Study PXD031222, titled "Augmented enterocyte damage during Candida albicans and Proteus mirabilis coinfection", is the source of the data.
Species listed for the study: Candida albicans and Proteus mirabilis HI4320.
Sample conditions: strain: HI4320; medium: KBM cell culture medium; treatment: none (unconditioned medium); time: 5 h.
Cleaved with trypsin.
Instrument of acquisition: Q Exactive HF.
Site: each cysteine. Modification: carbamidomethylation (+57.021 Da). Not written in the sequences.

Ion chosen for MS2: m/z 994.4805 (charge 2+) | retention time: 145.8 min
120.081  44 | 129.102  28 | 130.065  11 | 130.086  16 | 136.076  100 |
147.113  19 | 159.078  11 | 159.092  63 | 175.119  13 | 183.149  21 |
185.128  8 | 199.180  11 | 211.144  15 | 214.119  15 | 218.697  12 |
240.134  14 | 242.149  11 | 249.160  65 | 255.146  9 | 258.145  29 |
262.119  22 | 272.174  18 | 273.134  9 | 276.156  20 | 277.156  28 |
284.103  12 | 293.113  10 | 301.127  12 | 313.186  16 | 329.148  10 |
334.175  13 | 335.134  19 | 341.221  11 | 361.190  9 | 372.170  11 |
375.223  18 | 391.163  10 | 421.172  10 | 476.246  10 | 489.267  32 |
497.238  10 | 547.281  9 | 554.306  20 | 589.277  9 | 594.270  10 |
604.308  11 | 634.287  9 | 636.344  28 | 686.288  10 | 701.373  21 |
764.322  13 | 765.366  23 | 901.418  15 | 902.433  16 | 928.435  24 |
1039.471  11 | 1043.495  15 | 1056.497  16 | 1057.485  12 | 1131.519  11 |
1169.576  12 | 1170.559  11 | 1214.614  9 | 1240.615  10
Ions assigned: y1 +K at 147.113, y2 +E at 276.156, y3 +V at 375.223, y4 +N at 489.267, y5 +F at 636.344, y6 +E at 765.366, y7 +Y at 928.435, y8 +Q at 1056.497, y9 +I at 1169.576, y10 +A at 1240.615, b2 +LY at 277.156, b3 +G at 334.175, b5 +NW at 634.287, y1-H2O at 129.102, y1-NH3 at 130.086, y2-H2O at 258.145, y8-NH3 at 1039.471, b9-NH3 at 1043.495, a2 at 249.160, int(AI) at 185.128, int(NV) at 214.119, int(IQ) at 242.149, int(FN) at 262.119, int(NW-CO) at 273.134, int(YE) at 293.113, int(NW) at 301.127, int(AIQ) at 313.186, int(YGN) at 335.134, int(EFN) at 391.163, int(QYE) at 421.172, int(AIQY) at 476.246, Imm-F at 120.081, Imm-Y at 136.076, Imm-W at 159.092
Candidates:
1) LYGNWNAIQYEFNVEK 99%
Elemental formula: C93H130N22O27 | Calculated mass: 1986.9476 Da | Matched intensity: 67% | Cleavages seen: 13 of 15 | Protein: Outer membrane assembly protein (asmA, B4ESZ0) | Residues: 591-606 | Organism: Proteus mirabilis | Order not shown by the fragments: L1-Y2, N4-W5